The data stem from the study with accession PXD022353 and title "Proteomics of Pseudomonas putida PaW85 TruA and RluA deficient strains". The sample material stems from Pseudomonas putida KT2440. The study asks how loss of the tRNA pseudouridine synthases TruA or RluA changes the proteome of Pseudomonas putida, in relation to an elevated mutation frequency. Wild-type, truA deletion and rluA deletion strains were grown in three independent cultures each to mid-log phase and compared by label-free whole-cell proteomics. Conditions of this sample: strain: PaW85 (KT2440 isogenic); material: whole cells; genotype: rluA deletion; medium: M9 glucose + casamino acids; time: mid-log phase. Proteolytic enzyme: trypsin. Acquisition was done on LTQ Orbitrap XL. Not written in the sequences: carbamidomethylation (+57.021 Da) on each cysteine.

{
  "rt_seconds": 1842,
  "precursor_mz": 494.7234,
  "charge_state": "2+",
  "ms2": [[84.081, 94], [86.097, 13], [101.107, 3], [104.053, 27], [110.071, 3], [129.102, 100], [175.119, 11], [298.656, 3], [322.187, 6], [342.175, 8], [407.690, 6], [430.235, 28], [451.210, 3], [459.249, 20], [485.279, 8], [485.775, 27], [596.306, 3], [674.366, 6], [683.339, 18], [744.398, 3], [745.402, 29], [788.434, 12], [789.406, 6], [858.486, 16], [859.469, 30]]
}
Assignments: 175.119: y1+ | 322.187: y2+ | 459.249: y3+ | 596.306: y4+ | 298.656: y4++ | 683.339: y5+ | 342.175: y5++ | 407.690: y6++ | 451.210: y7++ | 104.053: imm. M | 110.071: imm. H
Peptide matches:
1. SSMSHHFR	confident
PTMs: none
Elemental formula: C41H61N15O12S
Calculated monoisotopic mass: 987.4345 Da
Mass error: -2.3 ppm
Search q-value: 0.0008
Protein: Transcriptional regulator, ArsR family (PP_1253, Q88NF8)
Protein positions: 63-70
Order not fixed by the main ion series: none